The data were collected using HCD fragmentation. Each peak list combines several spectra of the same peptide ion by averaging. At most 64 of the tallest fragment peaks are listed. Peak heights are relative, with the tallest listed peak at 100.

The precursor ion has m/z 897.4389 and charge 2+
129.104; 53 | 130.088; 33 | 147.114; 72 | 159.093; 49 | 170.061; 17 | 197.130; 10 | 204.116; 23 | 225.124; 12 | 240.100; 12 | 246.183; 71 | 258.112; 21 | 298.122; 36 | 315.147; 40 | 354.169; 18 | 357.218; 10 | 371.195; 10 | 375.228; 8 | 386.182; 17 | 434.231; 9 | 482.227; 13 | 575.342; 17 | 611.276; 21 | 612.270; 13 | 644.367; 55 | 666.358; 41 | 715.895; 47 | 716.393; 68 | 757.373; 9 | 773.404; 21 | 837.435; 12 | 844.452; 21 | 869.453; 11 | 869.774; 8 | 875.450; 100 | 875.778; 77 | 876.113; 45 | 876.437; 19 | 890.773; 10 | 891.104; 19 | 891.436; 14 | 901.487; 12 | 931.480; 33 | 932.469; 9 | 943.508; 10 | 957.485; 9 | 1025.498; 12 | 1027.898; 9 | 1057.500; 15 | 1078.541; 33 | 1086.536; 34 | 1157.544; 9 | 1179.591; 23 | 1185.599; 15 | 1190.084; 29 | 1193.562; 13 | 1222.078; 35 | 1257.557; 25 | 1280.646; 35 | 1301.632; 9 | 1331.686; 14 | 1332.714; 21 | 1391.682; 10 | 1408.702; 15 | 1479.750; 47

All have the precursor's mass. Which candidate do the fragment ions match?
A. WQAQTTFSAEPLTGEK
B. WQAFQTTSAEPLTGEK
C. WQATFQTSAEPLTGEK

Option A, WQAQTTFSAEPLTGEK. Series b and y, matched ions: 13 for A, 10 for B and 10 for C.

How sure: 0.99
Assignments:
129.104 → y1-H2O
130.088 → y1-NH3
147.114 → y1
159.093 → immonium W
298.122 → b2-NH3
315.147 → b2
386.182 → b3
434.231 → y4
644.367 → y6
773.404 → y7
844.452 → y8
931.480 → y9
932.469 → y9 isotope
1078.541 → y10
1179.591 → y11
1280.646 → y12
1391.682 → y13-NH3
1408.702 → y13
1479.750 → y14